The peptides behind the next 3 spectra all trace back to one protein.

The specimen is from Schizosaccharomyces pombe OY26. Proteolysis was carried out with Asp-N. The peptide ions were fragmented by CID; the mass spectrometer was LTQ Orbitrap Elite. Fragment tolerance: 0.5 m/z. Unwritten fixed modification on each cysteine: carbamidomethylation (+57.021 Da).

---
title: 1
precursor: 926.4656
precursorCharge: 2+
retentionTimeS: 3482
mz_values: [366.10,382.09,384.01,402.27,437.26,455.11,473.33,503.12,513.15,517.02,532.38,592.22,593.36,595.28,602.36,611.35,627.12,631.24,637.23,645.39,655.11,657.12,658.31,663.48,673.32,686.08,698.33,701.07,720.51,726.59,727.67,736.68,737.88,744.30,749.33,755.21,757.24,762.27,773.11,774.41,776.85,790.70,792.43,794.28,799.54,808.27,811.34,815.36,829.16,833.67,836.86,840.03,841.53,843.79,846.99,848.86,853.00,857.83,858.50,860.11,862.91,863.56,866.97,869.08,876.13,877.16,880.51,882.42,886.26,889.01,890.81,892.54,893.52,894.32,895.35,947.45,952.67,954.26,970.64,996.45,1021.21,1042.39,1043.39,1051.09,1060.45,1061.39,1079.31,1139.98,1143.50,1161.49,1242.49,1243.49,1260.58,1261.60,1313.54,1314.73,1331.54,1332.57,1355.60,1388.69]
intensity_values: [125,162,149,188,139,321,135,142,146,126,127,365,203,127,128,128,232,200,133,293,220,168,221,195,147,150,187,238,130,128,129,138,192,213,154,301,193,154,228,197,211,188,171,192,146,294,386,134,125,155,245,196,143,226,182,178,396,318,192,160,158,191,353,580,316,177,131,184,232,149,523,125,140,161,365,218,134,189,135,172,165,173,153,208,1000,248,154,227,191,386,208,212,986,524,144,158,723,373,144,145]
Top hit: DKATNKDSSITVAGSSGLT (prob. 99%)
Labelled peaks: y7 at 592.22, y9 at 792.43, y18^2 at 869.08, b6 at 658.31, b9 at 947.45, b10 at 1060.45, b11 at 1161.49, b12 at 1260.58, b13 at 1331.54, b14 at 1388.69, b18^2 at 866.97, y8-H2O at 673.32, b5-NH3 at 513.15, b7-H2O at 755.21, b11-H2O at 1143.50, b10 isotope at 1061.39, b12 isotope at 1261.60, b13 isotope at 1332.57

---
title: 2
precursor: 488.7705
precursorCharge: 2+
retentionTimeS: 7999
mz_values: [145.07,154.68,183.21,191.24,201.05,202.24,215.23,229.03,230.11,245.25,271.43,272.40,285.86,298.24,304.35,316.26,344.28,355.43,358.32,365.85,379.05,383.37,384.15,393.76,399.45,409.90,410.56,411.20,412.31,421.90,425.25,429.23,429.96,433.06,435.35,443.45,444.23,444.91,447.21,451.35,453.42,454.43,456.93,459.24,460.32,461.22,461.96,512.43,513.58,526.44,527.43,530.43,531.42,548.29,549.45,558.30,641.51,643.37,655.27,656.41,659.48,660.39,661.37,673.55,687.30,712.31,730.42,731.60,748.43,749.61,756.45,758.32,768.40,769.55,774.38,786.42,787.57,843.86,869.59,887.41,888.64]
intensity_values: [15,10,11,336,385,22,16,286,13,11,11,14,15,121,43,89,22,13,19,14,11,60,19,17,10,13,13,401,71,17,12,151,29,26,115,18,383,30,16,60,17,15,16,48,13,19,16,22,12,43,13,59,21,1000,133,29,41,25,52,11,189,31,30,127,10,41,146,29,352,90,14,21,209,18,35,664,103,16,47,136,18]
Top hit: DISLPFITA (prob. 99%)
Labelled peaks: y2 at 191.24, y3 at 304.35, y4 at 451.35, y5 at 548.29, y7 at 748.43, b2 at 229.03, b3 at 316.26, b4 at 429.23, b5 at 526.44, b6 at 673.55, b7 at 786.42, b8 at 887.41, y5-H2O at 530.43, y6-H2O at 643.37, y7-H2O at 730.42, b3-H2O at 298.24, b4-H2O at 411.20, b6-H2O at 655.27, b7-H2O at 768.40, b8-H2O at 869.59, a2 at 201.05, b4-H2O isotope at 412.31, b5 isotope at 527.43, y5-H2O isotope at 531.42, y5 isotope at 549.45, b6-H2O isotope at 656.41, y7-H2O isotope at 731.60, y7 isotope at 749.61, b7-H2O isotope at 769.55, b7 isotope at 787.57

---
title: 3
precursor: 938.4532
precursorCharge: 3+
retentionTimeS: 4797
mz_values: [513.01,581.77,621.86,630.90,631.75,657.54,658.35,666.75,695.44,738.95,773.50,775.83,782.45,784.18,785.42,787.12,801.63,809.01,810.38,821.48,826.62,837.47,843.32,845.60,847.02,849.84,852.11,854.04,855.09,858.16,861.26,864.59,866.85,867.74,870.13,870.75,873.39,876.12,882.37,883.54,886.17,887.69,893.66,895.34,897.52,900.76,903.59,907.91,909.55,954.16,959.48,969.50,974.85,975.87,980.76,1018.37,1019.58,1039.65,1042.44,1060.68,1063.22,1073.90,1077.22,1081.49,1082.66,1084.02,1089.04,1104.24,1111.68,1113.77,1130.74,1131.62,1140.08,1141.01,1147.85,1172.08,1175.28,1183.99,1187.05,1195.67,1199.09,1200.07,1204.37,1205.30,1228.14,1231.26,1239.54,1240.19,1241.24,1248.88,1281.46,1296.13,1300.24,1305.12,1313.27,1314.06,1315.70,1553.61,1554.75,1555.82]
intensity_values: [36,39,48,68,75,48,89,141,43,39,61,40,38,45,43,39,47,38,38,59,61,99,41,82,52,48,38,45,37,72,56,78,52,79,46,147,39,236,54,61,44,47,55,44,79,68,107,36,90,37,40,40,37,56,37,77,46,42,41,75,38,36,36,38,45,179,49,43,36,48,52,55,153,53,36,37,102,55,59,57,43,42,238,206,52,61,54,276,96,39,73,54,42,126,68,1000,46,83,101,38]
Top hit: DKATNKDSSITVAGSSGLTDSEIEAM(ox)VA (prob. 99%)
Labelled peaks: y10 at 1081.49, y16 at 1553.61, b6 at 658.35, b13^2 at 666.75, b24^2 at 1204.37, b26^3 at 876.12

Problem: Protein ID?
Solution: Iron-sulfur cluster biogenesis chaperone, mitochondrial (ssc1, P22774).

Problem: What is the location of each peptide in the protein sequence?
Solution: DISLPFITA (323-331), DKATNKDSSITVAGSSGLT (533-551), DKATNKDSSITVAGSSGLTDSEIEAMVA (533-560).

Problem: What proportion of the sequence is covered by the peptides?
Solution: They account for 37 of the protein's 674 residues (5%).